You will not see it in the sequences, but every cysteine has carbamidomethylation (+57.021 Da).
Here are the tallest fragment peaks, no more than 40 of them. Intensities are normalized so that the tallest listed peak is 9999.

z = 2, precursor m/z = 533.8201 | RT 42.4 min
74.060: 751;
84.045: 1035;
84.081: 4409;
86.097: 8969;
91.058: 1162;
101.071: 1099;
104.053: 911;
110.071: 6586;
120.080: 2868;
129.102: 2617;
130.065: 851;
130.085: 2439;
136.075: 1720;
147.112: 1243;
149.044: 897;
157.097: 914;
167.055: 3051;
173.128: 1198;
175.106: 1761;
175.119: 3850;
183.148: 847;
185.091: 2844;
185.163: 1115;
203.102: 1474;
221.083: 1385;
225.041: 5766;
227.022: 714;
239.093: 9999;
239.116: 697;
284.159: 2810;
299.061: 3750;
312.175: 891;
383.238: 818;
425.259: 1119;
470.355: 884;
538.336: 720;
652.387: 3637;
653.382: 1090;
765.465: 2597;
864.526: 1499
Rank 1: TTVINLLHR
Reliability: very high
Chemical formula: C47H83N15O13 | Precursor mass error: -3.6 ppm | Bond coverage: 7 of 8 | Protein match: Lipid A export ATP-binding/permease protein MsbA (msbA, A0A0K2GHZ7) | Location: 358-366 | Taxon: Nitrospira moscoviensis | Order not shown by the fragments: none
Peak labels:
ion	m/z
y1 +R	175.119
y2 +H	312.175
y3 +L	425.259
y4 +L	538.336
y5 +N	652.387
y6 +I	765.465
y6 2+	383.238
y7 +V	864.526
b2 +TT	203.102
b2-H2O	185.091
b3-H2O	284.159
a1	74.060
a2	175.106
immonium L/I	86.097
immonium H	110.071

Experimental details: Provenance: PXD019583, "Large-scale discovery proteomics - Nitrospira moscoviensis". The sample was prepared from Nitrospira moscoviensis. The sample: run type: fraction series; strain: M-1; genome: NZ_CP011801.1; material: cells; medium: NOB mineral salts medium with nitrite; setting: membrane bioreactor, steady state; extract: soluble protein fraction, high pH reversed-phase fractionated; fraction: high pH fraction 6. Peptides were produced with trypsin as the protease. For these measurements the instrument was Q Exactive.